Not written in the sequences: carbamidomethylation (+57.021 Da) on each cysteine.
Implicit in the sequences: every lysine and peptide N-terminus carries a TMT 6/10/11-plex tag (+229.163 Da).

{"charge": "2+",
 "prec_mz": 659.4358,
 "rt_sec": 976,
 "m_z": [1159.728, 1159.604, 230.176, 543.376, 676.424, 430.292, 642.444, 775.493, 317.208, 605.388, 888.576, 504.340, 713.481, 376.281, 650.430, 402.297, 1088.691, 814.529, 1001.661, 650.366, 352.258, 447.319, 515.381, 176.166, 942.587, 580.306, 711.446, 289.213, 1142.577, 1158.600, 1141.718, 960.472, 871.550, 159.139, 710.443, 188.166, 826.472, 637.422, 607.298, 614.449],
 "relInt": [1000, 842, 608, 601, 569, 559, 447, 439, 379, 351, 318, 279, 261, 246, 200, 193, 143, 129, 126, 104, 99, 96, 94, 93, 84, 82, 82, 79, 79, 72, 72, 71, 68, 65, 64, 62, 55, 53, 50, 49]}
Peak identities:
| m/z | ion |
|---|---|
| 543.376 | b3 |
| 676.424 | y5 |
| 430.292 | b2 |
| 642.444 | b4 |
| 775.493 | y6 |
| 317.208 | b1 |
| 605.388 | y4 |
| 888.576 | y7 |
| 504.340 | y3 |
| 713.481 | b5 |
| 376.281 | y1 |
| 650.430 | precursor-H2O++ |
| 402.297 | a2 |
| 814.529 | b6 |
| 1001.661 | y8 |
| 447.319 | y2 |
| 515.381 | a3 |
| 942.587 | b8 |
| 289.213 | a1 |
| 871.550 | b7 |
| 614.449 | a4 |
Proposed sequence: SIIVATGAK (99%)
Modified residues: only the fixed ones
Formula: C54[13C]8H110N12[15N]2O16
Calculated mass: 1316.8433 Da
Precursor error: +10.4 ppm
Explained intensity: 60%
Organism: Escherichia coli
Observed mass: 1316.857 Da
Order not shown by the fragments: none

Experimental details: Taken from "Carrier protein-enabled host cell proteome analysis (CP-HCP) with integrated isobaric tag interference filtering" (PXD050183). Sample origin: Escherichia coli. The study tests how a high-abundance recombinant protein (BSA) interferes with quantification of E. coli host cell proteins in TMT-multiplexed carrier-proteome experiments. It compares MS2 and MS3 (SPS with real-time search) acquisition methods and introduces an interference detection channel to flag co-isolation and co-fragmentation. Recorded for this sample: strain: DH5-alpha; material: cell lysate digest; medium: LB broth. Proteolysis was carried out with trypsin. Run on Orbitrap Fusion, fragmented with HCD.